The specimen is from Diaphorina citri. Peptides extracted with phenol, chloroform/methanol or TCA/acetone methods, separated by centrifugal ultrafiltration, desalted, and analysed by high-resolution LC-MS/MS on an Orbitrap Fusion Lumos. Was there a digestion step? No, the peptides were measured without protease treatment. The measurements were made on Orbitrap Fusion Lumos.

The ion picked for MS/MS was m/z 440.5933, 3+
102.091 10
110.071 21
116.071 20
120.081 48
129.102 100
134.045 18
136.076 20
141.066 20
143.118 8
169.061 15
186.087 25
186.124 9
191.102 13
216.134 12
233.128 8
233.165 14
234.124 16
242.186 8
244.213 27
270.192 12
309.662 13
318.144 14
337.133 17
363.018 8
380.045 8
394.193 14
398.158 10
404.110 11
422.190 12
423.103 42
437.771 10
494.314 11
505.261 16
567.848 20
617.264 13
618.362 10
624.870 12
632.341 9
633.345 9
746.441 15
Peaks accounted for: y2+ 191.102, y5+ 505.261, y7+ 746.441, y8++ 437.771, y9++ 494.314, y10++ 567.848, y11++ 624.870, b2+ 186.087, b2-NH3+ 169.061, imm. F 120.081
Best hit: ANFLKKLGKETA
Confidence: 0.99
Lower-ranked matches: none in contention
Modified residues: none
Formula: C60H102N16O17
Share of listed intensity explained: 26%
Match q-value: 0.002
Protein match: Large ribosomal subunit protein uL18 (LOC103511085, A0A1S3D5P5)
Protein's organism: Diaphorina citri
Observed mass: 1318.758 Da
Order not fixed by the main ion series: K6-L7, G8-E10, T11-A12